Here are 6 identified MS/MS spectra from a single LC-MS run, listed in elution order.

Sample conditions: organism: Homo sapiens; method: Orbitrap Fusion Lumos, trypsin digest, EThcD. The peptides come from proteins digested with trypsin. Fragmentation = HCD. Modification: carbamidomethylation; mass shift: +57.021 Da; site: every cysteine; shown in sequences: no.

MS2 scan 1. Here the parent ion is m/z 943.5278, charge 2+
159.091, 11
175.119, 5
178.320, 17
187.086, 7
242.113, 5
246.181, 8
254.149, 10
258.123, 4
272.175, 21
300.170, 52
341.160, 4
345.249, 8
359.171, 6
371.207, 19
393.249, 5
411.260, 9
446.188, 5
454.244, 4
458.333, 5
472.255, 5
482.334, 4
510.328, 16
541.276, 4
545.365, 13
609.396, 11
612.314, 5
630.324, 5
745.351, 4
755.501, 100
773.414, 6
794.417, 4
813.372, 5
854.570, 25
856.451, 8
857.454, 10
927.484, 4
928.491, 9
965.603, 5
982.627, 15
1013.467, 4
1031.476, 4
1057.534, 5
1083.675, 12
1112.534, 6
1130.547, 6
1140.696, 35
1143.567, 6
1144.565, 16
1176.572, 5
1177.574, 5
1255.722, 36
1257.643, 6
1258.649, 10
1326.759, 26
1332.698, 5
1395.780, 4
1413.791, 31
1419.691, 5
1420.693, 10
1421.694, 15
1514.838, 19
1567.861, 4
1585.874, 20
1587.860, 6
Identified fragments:
246.181: y_2
345.249: y_3
458.333: y_4
545.365: y_5
755.501: y_7
854.570: y_8
982.627: y_9
1083.675: y_10
1140.696: y_11
1255.722: y_12
1326.759: y_13
1413.791: y_14
1514.838: y_15
1585.874: y_16
300.170: b_2
371.207: b_3
472.255: b_4
630.324: b_6
745.351: b_7
1031.476: b_10
1130.547: b_11
965.603: y_9-NH3
1395.780: y_14-H2O
1567.861: y_16-H2O
454.244: b_4-H2O
541.276: b_5-H2O
612.314: b_6-H2O
1013.467: b_10-H2O
1112.534: b_11-H2O
272.175: a_2
258.123: internal WA
341.160: internal WAT-H2O
359.171: internal WAT
411.260: internal PISL
510.328: internal PISLV
609.396: internal PISLVV
159.091: W immonium
Assignment: LWATSADGTQVPISLVVK as its M+1 isotope
Confidence: firm
Alternatives: none

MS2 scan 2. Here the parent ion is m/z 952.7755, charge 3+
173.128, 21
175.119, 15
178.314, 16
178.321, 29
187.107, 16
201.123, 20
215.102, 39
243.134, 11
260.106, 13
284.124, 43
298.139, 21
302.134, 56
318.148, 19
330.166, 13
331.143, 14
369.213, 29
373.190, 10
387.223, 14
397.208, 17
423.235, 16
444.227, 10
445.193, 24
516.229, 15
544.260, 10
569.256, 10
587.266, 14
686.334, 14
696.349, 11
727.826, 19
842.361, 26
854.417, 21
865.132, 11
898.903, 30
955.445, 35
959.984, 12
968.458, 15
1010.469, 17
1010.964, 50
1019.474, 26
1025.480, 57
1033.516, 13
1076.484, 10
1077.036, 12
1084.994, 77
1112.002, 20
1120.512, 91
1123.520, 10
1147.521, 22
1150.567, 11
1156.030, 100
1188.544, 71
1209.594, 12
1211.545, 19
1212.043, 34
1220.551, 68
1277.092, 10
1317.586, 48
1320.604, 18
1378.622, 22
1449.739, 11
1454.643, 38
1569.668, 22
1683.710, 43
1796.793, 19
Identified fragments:
175.119: y_1
423.235: y_3
696.349: y_5
854.417: y_7
968.458: y_8
1025.480: y_9
1188.544: y_10
1317.586: y_11
1454.643: y_12
727.826: y_12²⁺
1569.668: y_13
1683.710: y_14
842.361: y_14²⁺
1796.793: y_15
898.903: y_15²⁺
955.445: y_16²⁺
1019.474: y_17²⁺
1084.994: y_18²⁺
1120.512: y_19²⁺
1156.030: y_20²⁺
1220.551: y_21²⁺
1277.092: y_22²⁺
1320.604: y_23²⁺
215.102: b_2
302.134: b_3
544.260: b_5
686.334: b_7
1010.469: y_17-H2O²⁺
1010.964: y_17-NH3²⁺
1076.484: y_18-NH3²⁺
1112.002: y_19-NH3²⁺
1147.521: y_20-NH3²⁺
1211.545: y_21-H2O²⁺
1212.043: y_21-NH3²⁺
284.124: b_3-H2O
397.208: b_4-H2O
187.107: a_2
173.128: internal SL-CO
201.123: internal SL
243.134: internal LE
260.106: internal MQ
330.166: internal SLE
331.143: internal AMQ
373.190: internal MQL
444.227: internal AMQL
445.193: internal DSLE
Assignment: VDSLEAAMQLINDHEYGNGTCIFTR as its M+2 isotope
Confidence: firm
Alternatives: none

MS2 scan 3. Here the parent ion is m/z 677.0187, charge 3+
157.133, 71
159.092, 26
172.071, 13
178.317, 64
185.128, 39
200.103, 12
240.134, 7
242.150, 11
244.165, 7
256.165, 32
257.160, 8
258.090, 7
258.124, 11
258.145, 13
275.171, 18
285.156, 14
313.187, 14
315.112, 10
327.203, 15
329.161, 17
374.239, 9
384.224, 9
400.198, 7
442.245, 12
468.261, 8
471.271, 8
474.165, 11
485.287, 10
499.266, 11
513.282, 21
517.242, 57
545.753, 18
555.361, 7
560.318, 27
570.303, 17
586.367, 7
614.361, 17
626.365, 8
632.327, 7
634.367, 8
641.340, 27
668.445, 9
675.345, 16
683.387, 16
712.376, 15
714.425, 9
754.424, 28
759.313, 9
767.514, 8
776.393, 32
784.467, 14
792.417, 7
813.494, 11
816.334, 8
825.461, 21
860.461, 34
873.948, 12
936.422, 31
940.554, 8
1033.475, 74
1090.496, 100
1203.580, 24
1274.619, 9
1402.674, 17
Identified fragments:
275.171: y_2
374.239: y_3
560.318: y_4
675.345: y_5
776.393: y_6
936.422: y_7
1033.475: y_8
517.242: y_8²⁺
1090.496: y_9
545.753: y_9²⁺
1203.580: y_10
1274.619: y_11
1402.674: y_13
185.128: b_2
256.165: b_3
327.203: b_4
513.282: b_5
626.365: b_6
683.387: b_7
754.424: b_8
825.461: b_9
257.160: y_2-H2O
258.145: y_2-NH3
157.133: a_2
485.287: a_5
200.103: internal GAA
242.150: internal LGA
258.090: internal PC
258.124: internal AW
313.187: internal LGAA
315.112: internal GPC
329.161: internal AAW
442.245: internal IAAW
474.165: internal PCTD
759.313: internal PCTDWV
159.092: W immonium
Assignment: AIAAWLGAALGPCTDWVQK as its M+1 isotope
Confidence: firm
Alternatives: none

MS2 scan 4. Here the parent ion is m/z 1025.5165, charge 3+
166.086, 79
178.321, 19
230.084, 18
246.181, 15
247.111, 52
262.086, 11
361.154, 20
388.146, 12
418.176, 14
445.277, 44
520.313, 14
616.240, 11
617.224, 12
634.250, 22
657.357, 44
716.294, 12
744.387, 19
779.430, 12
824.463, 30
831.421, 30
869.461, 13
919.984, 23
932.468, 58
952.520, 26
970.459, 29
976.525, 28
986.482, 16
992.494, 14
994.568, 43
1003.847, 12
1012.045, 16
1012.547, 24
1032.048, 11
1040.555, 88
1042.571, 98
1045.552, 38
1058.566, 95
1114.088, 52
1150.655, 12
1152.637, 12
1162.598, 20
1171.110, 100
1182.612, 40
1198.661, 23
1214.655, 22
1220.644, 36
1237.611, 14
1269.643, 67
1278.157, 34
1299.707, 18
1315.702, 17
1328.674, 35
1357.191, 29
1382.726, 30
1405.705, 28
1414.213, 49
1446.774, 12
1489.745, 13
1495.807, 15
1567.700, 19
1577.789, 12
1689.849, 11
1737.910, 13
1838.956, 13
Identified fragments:
246.181: y_2
445.277: y_4
657.357: y_6
744.387: y_7
831.421: y_8
932.468: y_9
1045.552: y_10
1182.612: y_11
1269.643: y_12
1382.726: y_13
1495.807: y_14
1737.910: y_16
869.461: y_16²⁺
1838.956: y_17
919.984: y_17²⁺
976.525: y_18²⁺
1012.045: y_19²⁺
1040.555: y_20²⁺
1114.088: y_21²⁺
1171.110: y_22²⁺
1220.644: y_23²⁺
1278.157: y_24²⁺
1328.674: y_25²⁺
1357.191: y_26²⁺
1414.213: y_27²⁺
247.111: b_2
361.154: b_3
418.176: b_4
634.250: b_6
1032.048: y_20-NH3²⁺
1162.598: y_22-NH3²⁺
1405.705: y_27-NH3²⁺
616.240: b_6-H2O
617.224: b_6-NH3
716.294: b_7-NH3
1003.847: precursor-CH4SO³⁺
262.086: internal M(ox)N
388.146: internal NGTD
1012.547: y_19²⁺+i
Assignment: VM(ox)NGTDVNFGALTNQLLSHLTSSPDAQVK as its M+1 isotope
Confidence: firm
Alternatives: none

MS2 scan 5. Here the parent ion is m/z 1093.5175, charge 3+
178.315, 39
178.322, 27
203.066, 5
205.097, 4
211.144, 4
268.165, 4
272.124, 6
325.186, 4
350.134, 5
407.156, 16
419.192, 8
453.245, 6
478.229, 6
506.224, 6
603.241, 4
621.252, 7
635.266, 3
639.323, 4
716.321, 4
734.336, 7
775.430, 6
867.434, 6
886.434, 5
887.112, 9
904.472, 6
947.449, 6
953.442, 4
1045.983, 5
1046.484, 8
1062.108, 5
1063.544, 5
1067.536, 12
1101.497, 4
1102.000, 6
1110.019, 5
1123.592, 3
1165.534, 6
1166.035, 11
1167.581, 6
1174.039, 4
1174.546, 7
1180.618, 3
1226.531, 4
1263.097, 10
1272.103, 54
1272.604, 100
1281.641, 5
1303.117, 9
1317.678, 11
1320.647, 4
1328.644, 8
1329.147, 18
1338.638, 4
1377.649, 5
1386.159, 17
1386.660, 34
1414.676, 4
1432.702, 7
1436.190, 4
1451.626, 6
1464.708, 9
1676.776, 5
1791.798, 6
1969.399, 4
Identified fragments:
775.430: y_6
904.472: y_7
1067.536: y_8
1180.618: y_9
1317.678: y_10
1432.702: y_11
1676.776: y_13
1791.798: y_14
1045.983: y_16²⁺
1110.019: y_17²⁺
1174.039: y_18²⁺
1272.103: y_20²⁺
1328.644: y_21²⁺
1386.159: y_22²⁺
203.066: b_2
350.134: b_3
407.156: b_4
506.224: b_5
621.252: b_6
734.336: b_7
1101.497: y_17-NH3²⁺
1165.534: y_18-NH3²⁺
1263.097: y_20-H2O²⁺
1377.649: y_22-NH3²⁺
603.241: b_6-H2O
716.321: b_7-H2O
478.229: a_5
272.124: internal GVD
325.186: internal PVQ
419.192: internal DFGV
453.245: internal PVQQ
639.323: internal PVQQW
1046.484: y_16²⁺+i
1102.000: y_17-NH3²⁺+i
1166.035: y_18-NH3²⁺+i
1174.546: y_18²⁺+i
1272.604: y_20²⁺+i
1329.147: y_21²⁺+i
1386.660: y_22²⁺+i
Assignment: SDFGVDLPVQQWLDEDDHLYEETLREK as its M+2 isotope
Confidence: good
Alternatives: SDFGVDLPVQ(deam)QWLDEDDHLYEETLREK as its M+1 isotope (speculative)
A deamidated peptide is hard to tell from a heavier isotope of the unmodified one.

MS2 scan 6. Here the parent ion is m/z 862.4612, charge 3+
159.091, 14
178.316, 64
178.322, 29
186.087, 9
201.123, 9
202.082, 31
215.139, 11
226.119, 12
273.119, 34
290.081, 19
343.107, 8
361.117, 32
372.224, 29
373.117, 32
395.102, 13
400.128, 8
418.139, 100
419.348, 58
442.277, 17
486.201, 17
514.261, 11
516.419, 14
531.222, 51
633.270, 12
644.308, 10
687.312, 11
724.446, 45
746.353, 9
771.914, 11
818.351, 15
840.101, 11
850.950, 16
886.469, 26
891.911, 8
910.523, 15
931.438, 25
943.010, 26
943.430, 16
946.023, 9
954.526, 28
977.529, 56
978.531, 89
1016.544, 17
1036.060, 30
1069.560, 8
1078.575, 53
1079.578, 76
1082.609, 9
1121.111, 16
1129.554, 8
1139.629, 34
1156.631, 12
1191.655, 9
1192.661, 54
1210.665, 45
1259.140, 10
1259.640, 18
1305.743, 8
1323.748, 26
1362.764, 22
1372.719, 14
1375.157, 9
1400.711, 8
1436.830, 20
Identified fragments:
442.277: y_4
724.446: y_7
910.523: y_8
1082.609: y_10
1139.629: y_11
1210.665: y_12
1323.748: y_13
1436.830: y_14
954.526: y_18²⁺
1036.060: y_19²⁺
1121.111: y_21²⁺
1156.631: y_22²⁺
202.082: b_2
273.119: b_3
514.261: b_6
1192.661: y_12-H2O
1305.743: y_13-H2O
159.091: W immonium
Assignment: SNAAGLYGWDILLAGTAWPGKPIGR as its M+1 isotope
Confidence: firm
Alternatives: none